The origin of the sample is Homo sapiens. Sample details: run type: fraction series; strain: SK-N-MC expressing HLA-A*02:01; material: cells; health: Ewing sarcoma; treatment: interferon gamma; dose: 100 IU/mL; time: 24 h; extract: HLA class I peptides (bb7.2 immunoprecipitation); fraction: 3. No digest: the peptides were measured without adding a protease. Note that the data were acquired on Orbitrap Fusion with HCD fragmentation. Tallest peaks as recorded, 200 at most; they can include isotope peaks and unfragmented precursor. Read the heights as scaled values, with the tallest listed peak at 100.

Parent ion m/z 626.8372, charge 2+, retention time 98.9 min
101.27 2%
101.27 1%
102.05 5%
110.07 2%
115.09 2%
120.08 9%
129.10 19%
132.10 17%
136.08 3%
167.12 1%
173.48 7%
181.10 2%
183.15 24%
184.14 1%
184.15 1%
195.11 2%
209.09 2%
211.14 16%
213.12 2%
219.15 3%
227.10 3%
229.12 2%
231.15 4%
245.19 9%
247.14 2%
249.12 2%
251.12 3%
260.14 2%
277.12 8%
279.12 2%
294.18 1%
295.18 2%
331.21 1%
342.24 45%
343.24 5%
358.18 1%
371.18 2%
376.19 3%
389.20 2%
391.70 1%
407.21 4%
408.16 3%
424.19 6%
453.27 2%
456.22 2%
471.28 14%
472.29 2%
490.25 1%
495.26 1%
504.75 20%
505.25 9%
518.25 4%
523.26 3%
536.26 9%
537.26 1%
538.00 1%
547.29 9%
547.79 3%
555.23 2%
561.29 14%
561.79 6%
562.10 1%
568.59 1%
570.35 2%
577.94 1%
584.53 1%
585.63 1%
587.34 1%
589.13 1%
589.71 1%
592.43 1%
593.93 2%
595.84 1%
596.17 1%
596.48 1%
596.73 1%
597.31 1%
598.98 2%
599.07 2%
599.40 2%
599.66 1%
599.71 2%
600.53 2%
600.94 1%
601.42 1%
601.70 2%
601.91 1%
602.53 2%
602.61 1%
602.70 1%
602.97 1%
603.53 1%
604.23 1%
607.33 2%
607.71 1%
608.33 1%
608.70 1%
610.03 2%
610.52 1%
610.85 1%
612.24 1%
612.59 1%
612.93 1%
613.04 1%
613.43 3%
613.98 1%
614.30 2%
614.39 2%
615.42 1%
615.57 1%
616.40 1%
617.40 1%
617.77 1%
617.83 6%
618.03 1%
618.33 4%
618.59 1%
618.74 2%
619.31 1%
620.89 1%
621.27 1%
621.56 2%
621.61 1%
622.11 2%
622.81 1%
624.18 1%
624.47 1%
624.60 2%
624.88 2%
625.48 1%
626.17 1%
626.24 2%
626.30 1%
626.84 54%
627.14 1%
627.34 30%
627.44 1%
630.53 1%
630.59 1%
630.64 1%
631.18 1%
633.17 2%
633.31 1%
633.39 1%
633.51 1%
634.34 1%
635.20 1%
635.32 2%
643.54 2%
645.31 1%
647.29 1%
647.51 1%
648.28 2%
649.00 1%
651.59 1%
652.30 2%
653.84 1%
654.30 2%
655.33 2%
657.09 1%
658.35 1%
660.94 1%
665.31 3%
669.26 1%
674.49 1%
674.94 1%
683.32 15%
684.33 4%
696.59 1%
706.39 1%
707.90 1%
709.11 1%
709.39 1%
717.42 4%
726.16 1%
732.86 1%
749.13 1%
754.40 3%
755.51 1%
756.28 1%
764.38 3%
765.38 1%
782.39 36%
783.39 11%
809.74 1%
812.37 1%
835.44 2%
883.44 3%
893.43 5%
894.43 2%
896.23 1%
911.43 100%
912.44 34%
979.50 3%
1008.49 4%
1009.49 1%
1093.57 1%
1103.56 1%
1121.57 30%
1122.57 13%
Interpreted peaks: 102.05 immonium E, 120.08 immonium F, 132.10 y1, 183.15 internal PL-CO, 184.15 internal PL-CO+i, 209.09 internal EP-H2O, 211.14 internal PL, 219.15 internal FV-CO, 227.10 internal EP, 229.12 internal VE, 245.19 y2, 247.14 internal FV, 249.12 internal FE-CO, 251.12 internal MF-CO, 260.14 b2, 277.12 internal FE, 279.12 internal MF, 342.24 y3, 343.24 y3+i, 358.18 internal EFV-H2O, 376.19 internal EFV, 389.20 b3-H2O, 391.70 b6^2, 407.21 b3, 408.16 internal MFE, 424.19 internal FEF, 453.27 y4-H2O, 456.22 b7^2, 471.28 y4, 472.29 y4+i, 504.75 b8^2, 505.25 b8^2+i, 518.25 b4-H2O, 523.26 internal FEFV, 536.26 b4, 537.26 b4+i, 555.23 internal MFEF, 561.29 b9^2, 561.79 b9^2+i, 570.35 y5, 617.83 precursor-H2O^2, 618.33 precursor-H2O^2+i, 626.84 precursor^2, 627.34 precursor^2+i, 655.33 a5, 665.31 b5-H2O, 683.32 b5, 684.33 b5+i, 717.42 y6, 754.40 a6, 764.38 b6-H2O, 765.38 b6-H2O+i, 782.39 b6, 783.39 b6+i, 883.44 a7, 893.43 b7-H2O, 894.43 b7-H2O+i, 911.43 b7, 912.44 b7+i, 1008.49 b8, 1009.49 b8+i, 1093.57 a9, 1103.56 b9-H2O, 1121.57 b9, 1122.57 b9+i
Putative peptide: KMFEFVEPLL (prob. 99%)
PTMs: none
Elemental formula: C61H93N11O15S
Monoisotopic mass: 1251.6573 Da
Precursor error: +2.0 ppm
Share of listed intensity explained: 74%
Backbone bonds with an ion: 8 of 9
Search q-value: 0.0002
Taxon: Homo sapiens
Precursor neutral mass: 1251.660 Da